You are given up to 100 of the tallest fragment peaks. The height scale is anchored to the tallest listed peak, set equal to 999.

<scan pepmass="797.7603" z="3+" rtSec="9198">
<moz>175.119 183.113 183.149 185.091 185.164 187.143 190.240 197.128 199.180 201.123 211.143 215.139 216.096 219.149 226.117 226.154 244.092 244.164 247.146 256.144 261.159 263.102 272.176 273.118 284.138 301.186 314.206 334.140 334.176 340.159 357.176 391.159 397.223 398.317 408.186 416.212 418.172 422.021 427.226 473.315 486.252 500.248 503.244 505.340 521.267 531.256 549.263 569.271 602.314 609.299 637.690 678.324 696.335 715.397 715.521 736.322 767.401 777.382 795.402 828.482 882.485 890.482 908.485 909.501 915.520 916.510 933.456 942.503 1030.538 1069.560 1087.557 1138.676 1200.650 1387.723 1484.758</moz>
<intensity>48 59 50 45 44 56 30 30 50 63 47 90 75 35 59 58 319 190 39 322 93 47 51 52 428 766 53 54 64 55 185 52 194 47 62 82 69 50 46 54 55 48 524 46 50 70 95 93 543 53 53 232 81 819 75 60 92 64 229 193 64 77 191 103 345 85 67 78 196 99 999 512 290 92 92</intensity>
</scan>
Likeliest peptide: SGAGYLFVLPWLGDSLLVSDGPK, 0.99
Elemental formula: C113H171N25O32
Share of listed intensity explained: 73%
Peaks accounted for: 1087.56 = y11, 715.40 = y7, 301.19 = y3, 602.31 = y6, 503.24 = y5, 284.14 = PW internal, 915.52 = y9, 256.14 = PW-CO internal, 1200.65 = y12, 678.32 = b7-H2O, 795.40 = b8, 1030.54 = y10, 397.22 = LPW internal, 828.48 = y8, 908.49 = b9, 244.16 = y2, 1069.56 = y11-H2O, 549.26 = b6, 261.16 = LF internal, 569.27 = PWLGD internal, 767.40 = a8, 416.21 = y4, 696.34 = b7, 890.48 = b9-H2O, 216.10 = b3, 531.26 = b6-H2O, 418.17 = b5-H2O, 334.18 = GYL internal, 777.38 = b8-H2O, 201.12 = SL internal, 183.11 = SL-H2O internal, 226.15 = y2-H2O, 314.21 = SLL internal, 273.12 = b4, 521.27 = a6, 183.15 = LP-CO internal, 211.14 = LP internal, 247.15 = FV internal, 219.15 = FV-CO internal

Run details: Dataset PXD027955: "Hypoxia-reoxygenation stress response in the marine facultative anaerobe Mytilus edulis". The sample was sourced from Mytilus edulis. Conditions of this sample: material: digestive gland mitochondria; extract: phosphoprotein enrichment; treatment: hypoxia-reoxygenation (10 min anoxia, 15 min reoxygenation). Protease used: trypsin. Acquisition instrument: Q Exactive.